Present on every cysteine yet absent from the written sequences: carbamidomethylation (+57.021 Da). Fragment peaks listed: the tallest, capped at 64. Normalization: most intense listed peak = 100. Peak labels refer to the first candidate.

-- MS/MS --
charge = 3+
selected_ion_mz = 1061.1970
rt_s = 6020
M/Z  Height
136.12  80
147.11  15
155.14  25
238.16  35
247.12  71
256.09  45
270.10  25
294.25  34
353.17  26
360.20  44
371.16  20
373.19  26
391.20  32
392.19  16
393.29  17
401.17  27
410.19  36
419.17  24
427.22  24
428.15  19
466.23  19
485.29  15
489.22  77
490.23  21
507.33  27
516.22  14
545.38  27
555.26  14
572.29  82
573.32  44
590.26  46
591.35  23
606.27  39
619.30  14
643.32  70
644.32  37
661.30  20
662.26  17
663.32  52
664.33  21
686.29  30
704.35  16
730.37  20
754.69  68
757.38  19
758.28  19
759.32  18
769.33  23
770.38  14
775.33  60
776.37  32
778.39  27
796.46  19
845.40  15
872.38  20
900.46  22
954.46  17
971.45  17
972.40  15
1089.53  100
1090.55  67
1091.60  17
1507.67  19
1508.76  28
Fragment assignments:
mz,ion
136.12,imm Y
147.11,y1
247.12,b2
294.25,y2
360.20,b3
393.29,y3
489.22,b4
507.33,y4
545.38,y10++
572.29,b5-H2O
590.26,b5
591.35,b5 M+1
606.27,y5
643.32,b6-H2O
644.32,b6-H2O M+1
661.30,b6
663.32,y6
664.33,y6 M+1
757.38,b7-H2O
758.28,b7-NH3
775.33,b7
776.37,b7 M+1
778.39,y7
872.38,b8
954.46,b9-NH3
971.45,b9 or y18++
1089.53,y10
1090.55,y10 M+1
1507.67,y14
Ranked matches:
  (+26.02)-YGLETANPVGPDGTYLPGTYPTLDGVNVFK (0.90)
Mass error: +1.1 ppm
Intensity explained: 58%
Cleavages seen: 16 of 29
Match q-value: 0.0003
Precursor neutral mass: 3180.569 Da

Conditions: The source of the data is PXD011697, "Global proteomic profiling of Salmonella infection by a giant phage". The sample was sourced from Salmonella phage SPN3US. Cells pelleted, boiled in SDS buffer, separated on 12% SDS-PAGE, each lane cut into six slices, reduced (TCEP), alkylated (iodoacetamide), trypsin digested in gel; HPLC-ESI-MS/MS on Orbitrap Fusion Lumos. The sample: material: cells; medium: M9CA medium with glucose. Protein digestion was performed with trypsin. The mass spectrometer used for acquisition was Orbitrap Fusion Lumos. MS2 resolution: low (0.5 m/z tolerance).